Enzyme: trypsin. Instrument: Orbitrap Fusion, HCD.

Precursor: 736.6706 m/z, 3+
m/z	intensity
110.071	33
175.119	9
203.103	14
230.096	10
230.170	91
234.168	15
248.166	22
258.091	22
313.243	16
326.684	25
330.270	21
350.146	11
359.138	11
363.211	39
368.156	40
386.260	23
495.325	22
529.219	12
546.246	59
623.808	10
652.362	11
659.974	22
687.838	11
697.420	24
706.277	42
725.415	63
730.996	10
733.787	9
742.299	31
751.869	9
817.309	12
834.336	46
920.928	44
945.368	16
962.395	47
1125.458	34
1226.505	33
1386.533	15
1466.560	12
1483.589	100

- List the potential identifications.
  * TEHK(+229.16)PC(+57.02)TYQQC(+57.02)PC(+57.02)NR, probability 99%

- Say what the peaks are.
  [(110.071, "imm H"), (175.119, "y1"), (203.103, "a2"), (230.096, "int PC(+57.02)-CO"), (230.170, "cleaved tag"), (258.091, "int PC(+57.02)"), (350.146, "b3-H2O"), (359.138, "int PC(+57.02)T"), (363.211, "b4++"), (368.156, "b3"), (495.325, "int HK(+229.16)"), (529.219, "y4-NH3"), (546.246, "y4"), (623.808, "b8++"), (659.974, "y13+++"), (687.838, "b9++"), (697.420, "a4"), (706.277, "y5"), (725.415, "b4"), (730.996, "precursor-NH3+++"), (733.787, "y11-NH3++"), (742.299, "y11++"), (751.869, "b10++"), (817.309, "y6-NH3"), (834.336, "y6"), (920.928, "y12++"), (945.368, "y7-NH3"), (962.395, "y7"), (1125.458, "y8"), (1226.505, "y9"), (1386.533, "y10"), (1466.560, "y11-NH3"), (1483.589, "y11")]